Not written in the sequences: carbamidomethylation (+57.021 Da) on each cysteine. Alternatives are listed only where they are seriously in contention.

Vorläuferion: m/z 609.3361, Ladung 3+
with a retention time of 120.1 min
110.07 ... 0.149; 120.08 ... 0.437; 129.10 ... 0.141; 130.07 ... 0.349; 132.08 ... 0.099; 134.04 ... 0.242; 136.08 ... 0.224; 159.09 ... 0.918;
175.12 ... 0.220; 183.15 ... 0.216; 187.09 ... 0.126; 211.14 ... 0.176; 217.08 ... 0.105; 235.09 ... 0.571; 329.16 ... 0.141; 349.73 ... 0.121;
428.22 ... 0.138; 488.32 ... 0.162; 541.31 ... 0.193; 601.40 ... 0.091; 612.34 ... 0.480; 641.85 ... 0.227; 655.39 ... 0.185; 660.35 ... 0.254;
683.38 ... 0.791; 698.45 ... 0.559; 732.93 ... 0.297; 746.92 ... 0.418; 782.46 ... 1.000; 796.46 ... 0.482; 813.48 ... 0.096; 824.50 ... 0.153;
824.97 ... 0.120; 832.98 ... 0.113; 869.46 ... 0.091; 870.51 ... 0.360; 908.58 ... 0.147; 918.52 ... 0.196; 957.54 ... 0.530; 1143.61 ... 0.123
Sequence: RGDVLAAWSGIRPLVTD
P(correct): 99%
Mods: none
Mass error: +1.0 ppm
Bonds covered: 12 of 16
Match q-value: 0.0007
Source protein: Glycerol-3-phosphate dehydrogenase, mitochondrial (Gpd2, Q64521)
Residues the ladder does not order: R1-D3, I11-R12, P13-L14
Fragment matches: 134.04 y_1+, 235.09 y_2+, 813.48 y_7+, 870.51 y_8+, 957.54 y_9+, 1143.61 y_10+, 329.16 b_3+, 428.22 b_4+, 541.31 b_5+, 612.34 b_6+, 683.38 b_7+, 869.46 b_8+, 641.85 b_12++, 746.92 b_14++, 796.46 b_15++, 217.08 y_2-H2O+, 655.39 a_7+, 183.15 internal-PL-CO, 211.14 internal-PL, 159.09 Imm-W

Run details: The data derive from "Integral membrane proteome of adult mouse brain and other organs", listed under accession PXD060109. The origin of the sample is Mus musculus. Experimental condition: genotype: wild type; material: kidney; extract: integral membrane fraction (carbonate-extracted); time: adult. The peptides result from digestion with trypsin.